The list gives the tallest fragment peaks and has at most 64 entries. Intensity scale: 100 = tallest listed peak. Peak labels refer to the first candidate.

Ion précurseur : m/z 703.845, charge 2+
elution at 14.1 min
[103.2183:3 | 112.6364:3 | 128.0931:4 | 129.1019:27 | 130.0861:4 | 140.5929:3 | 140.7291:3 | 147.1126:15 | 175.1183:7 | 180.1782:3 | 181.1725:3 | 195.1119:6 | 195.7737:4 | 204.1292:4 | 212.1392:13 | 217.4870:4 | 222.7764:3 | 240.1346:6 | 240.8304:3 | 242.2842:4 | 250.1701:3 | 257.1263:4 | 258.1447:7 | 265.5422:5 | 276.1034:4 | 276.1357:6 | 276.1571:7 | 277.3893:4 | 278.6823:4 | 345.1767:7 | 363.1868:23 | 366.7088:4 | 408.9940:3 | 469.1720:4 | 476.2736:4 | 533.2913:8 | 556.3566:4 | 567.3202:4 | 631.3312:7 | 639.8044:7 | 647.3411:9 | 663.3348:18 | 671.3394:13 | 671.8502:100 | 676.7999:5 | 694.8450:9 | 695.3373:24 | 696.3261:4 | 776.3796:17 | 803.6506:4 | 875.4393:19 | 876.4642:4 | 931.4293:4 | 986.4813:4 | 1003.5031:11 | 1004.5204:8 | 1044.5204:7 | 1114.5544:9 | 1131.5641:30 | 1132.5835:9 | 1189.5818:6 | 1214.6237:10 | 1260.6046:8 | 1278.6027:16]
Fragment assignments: [(147.1126, "y1 +K"), (276.1571, "y2 +E"), (363.1868, "y3 +S"), (476.2736, "y4 +L"), (533.2913, "y5 +G"), (647.3411, "y6 +N"), (776.3796, "y7 +E"), (875.4393, "y8 +V"), (1003.5031, "y9 +Q"), (1278.6027, "y11 +M[+15.9949]Q"), (639.8044, "y11(2+)"), (276.1357, "b2 +KM[+15.9949]"), (631.3312, "b5 +QQV"), (931.4293, "b8 +ENG"), (1044.5204, "b9 +L"), (1131.5641, "b10 +S"), (1260.6046, "b11 +E"), (129.1019, "y1-H2O"), (130.0861, "y1-NH3"), (258.1447, "y2-H2O"), (345.1767, "y3-H2O"), (986.4813, "y9-NH3"), (1114.5544, "y10-NH3"), (212.1392, "b2-CH4SO"), (671.8502, "precursor-CH4SO(2+)"), (694.8450, "precursor-H2O(2+)"), (695.3373, "precursor-NH3(2+)"), (257.1263, "internal QQ"), (276.1034, "internal M[+15.9949]Q")]
Candidate: KM[+15.9949]QQVENGLSEK
Confidence: 0.90
Lower-ranked matches: nothing close
Modified residues: oxidation on M2 | Molecular formula: C57H99N17O22S | Matched intensity: 70% | Backbone bonds with an ion: 11 of 11 | From protein: Plasma serine protease inhibitor (SERPINA5, P05154) | Position in protein: 274-285 | Protein's organism: Homo sapiens | Order not shown by the fragments: none

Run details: The sample is from Homo sapiens. Precursor fragmentation: HCD.